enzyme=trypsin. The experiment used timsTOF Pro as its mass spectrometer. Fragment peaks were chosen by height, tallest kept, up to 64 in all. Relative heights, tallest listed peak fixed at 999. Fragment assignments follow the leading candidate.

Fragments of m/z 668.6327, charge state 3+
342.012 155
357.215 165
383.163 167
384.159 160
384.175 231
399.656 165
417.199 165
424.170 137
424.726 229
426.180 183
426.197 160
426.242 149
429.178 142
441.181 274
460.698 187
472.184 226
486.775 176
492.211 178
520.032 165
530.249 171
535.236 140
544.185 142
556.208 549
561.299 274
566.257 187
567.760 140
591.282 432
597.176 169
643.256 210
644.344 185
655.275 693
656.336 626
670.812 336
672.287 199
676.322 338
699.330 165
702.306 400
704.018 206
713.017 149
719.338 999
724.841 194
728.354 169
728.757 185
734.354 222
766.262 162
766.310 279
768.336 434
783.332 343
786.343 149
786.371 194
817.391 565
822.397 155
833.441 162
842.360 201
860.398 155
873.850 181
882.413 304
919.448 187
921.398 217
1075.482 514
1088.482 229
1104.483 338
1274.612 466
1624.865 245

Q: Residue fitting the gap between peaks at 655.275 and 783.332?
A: Taking the difference yields 128.057, in agreement with glutamine (Q), residue mass 128.059.

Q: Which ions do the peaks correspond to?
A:
y3 +M[Oxidation]M[Oxidation]K 441.181
y4 +D 556.208
y5 +V 655.275
y6 +Q 783.332
b5 561.299
b6 +D 676.322
b8++ +ED 460.698
b13++ 724.841
y4-CH4SO 492.211
y6-CH4SO 719.338
y6-NH3 766.310
y6-H2O++ 383.163
y8-CH4SO 919.448
b10-H2O 1104.483

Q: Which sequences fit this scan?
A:
1) ADFKVDEDTTVQVDM[Oxidation]M[Oxidation]K 99%

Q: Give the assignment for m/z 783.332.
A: The annotation at m/z 783.332 is y6, which stands for the last 6 residues (QVDMMK), charge 1+.

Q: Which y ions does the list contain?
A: y3, y4, y5 and y6.